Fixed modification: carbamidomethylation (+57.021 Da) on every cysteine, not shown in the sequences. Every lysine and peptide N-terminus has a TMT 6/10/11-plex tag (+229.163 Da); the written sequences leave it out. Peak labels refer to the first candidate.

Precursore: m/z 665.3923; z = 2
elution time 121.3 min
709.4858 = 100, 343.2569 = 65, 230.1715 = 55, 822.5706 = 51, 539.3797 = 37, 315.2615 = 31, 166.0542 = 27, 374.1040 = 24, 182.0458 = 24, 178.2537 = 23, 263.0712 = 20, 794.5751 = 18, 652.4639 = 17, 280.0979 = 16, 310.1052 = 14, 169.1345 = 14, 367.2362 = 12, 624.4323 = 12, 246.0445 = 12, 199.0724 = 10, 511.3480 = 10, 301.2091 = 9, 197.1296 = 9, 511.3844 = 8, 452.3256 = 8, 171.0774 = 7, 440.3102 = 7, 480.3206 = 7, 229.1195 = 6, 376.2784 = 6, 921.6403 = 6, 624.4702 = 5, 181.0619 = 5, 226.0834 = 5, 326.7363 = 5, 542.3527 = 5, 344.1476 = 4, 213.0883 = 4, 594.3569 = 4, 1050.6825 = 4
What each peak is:
mz,ion
166.0542,y1
280.0979,y2
343.2569,b1
440.3102,b2
539.3797,b3
652.4639,b4
709.4858,b5
822.5706,b6
921.6403,b7
1050.6825,b8
263.0712,y2-NH3
315.2615,a1
511.3844,a3
624.4702,a4
794.5751,a6
169.1345,internal PV-CO
197.1296,internal PV
229.1195,internal VE
367.2362,internal PVLG
480.3206,internal PVLGL
230.1715,whole tag
Call: IPVLGLVENM[+15.9949]
Confidence in the match: 99%
Theoretical neutral mass: 1328.7577 Da
Error: +9.3 ppm
Matched intensity: 73%
Protein match: Iron-sulfur cluster carrier protein (Dhaf_1985, B8FRB0)
Residues: 199-208
Precursor neutral mass: 1328.770 Da

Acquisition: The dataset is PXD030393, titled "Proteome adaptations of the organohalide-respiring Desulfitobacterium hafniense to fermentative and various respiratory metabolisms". Organism(s): Desulfitobacterium hafniense DCB-2. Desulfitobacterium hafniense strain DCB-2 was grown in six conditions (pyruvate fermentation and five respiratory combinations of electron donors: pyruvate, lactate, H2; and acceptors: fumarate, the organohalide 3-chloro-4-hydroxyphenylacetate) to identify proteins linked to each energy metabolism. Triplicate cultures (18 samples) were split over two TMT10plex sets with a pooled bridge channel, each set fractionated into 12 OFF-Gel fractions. The sample: strain: DCB-2; material: cells; extract: OFF-Gel peptide fraction; fraction: 01. Proteins were digested with trypsin. Instrument: Orbitrap Fusion Lumos (fragmentation by HCD).